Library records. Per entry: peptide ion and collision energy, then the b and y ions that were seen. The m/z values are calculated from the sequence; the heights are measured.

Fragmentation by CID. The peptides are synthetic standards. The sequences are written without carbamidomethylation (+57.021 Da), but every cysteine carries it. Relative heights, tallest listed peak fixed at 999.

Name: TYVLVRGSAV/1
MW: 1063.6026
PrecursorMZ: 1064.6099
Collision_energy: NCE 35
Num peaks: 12
364.1867 230 b3
477.2708 210 b4
489.2780 90 y5
576.3392 110 b5
588.3464 90 y6
701.4304 100 y7
732.4403 999 b6
789.4617 70 b7
800.4988 80 y8
876.4938 290 b8
947.5309 779 b9
963.5622 130 y9

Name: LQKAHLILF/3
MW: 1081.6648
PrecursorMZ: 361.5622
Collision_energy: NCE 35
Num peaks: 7
166.0863 260 y1
242.1499 30 b2
279.1703 20 y2
346.2161 50 b6(2+)
402.7581 40 b7(2+)
459.3002 999 b8(2+)
485.2976 20 y8(2+)

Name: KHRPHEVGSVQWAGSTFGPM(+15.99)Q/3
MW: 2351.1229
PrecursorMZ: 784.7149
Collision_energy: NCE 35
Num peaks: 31
294.1118 30 y2
328.6906 10 b5(2+)
391.1646 160 y3
393.2119 20 b6(2+)
422.2623 30 b3
442.7461 50 b7(2+)
448.1860 160 y4
471.2568 20 b8(2+)
514.7728 30 b9(2+)
564.3071 110 b10(2+)
595.2545 110 y5
628.3364 250 b11(2+)
656.3740 50 b5
696.3021 50 y6
721.3760 350 b12(2+)
756.8946 380 b13(2+)
828.9213 80 b15(2+)
840.3557 80 y8
879.4451 190 b16(2+)
911.3928 80 y9
917.4149 20 y17(2+)
952.9794 849 b17(2+)
965.9412 60 y18(2+)
981.4901 919 b18(2+)
1030.0165 110 b19(2+)
1043.9918 30 y19(2+)
1097.4720 80 y10
1103.5342 999 b20(2+)
1112.5212 80 y20(2+)
1127.6068 10 b10
1225.5306 20 y11

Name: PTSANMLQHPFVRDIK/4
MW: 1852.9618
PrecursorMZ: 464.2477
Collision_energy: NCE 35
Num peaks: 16
147.1128 10 y1
199.1077 10 b2
260.1969 190 y2
437.7609 30 y7(2+)
471.2198 20 b5
490.7346 10 b9(2+)
506.2903 60 y8(2+)
523.6171 10 y13(3+)
532.2646 999 b14(3+)
552.6277 80 y14(3+)
570.3196 140 y9(2+)
586.3103 40 y15(3+)
602.2603 50 b6
626.8617 60 y10(2+)
692.3819 30 y11(2+)
749.4034 70 y12(2+)

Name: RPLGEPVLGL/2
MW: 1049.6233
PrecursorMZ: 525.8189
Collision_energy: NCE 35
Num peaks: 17
189.1234 270 y2
254.1611 30 b2
302.2074 290 y3
325.6847 20 b6(2+)
367.2452 40 b3
375.2189 60 b7(2+)
424.2667 10 b4
431.7609 849 b8(2+)
460.2716 999 b9(2+)
498.3286 230 y5
553.3093 240 b5
650.3621 10 b6
684.3926 10 y7
749.4304 799 b7
797.4767 20 y8
862.5145 749 b8
919.5359 150 b9

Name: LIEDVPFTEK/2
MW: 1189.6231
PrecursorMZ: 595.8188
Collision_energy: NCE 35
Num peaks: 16
227.1754 230 b2
311.1658 30 y5(2+)
356.2180 60 b3
377.2031 20 y3
471.2449 70 b4
482.7347 60 y8(2+)
524.2715 40 y4
539.2768 50 y9(2+)
570.3134 250 b5
621.3243 519 y5
720.3926 90 y6
814.4345 10 b7
835.4196 240 y7
964.4622 999 y8
1044.5248 10 b9
1077.5463 10 y9